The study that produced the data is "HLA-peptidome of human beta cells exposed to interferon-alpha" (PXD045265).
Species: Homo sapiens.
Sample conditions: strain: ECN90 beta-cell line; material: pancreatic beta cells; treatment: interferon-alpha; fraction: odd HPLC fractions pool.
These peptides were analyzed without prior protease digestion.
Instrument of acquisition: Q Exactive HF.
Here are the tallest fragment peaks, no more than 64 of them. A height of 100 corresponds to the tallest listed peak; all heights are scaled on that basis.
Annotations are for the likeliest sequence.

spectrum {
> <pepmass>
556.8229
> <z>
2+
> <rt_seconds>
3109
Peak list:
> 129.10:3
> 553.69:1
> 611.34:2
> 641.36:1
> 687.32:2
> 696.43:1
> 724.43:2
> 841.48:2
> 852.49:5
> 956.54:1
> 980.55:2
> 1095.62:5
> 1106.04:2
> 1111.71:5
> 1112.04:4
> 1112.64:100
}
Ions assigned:
- 956.54: y8
- 841.48: b7
- 1112.64: prec
Putative peptide: RVFPMPLPR [fairly confident]
Modified residues: none
Mass error: -1.1 ppm
Explained intensity: 74%
Protein: Condensin complex subunit 2 (NCAPH, Q15003)
Residues: 32-40
Precursor neutral mass: 1111.631 Da
Residues the ladder does not order: V2-L7, P8-R9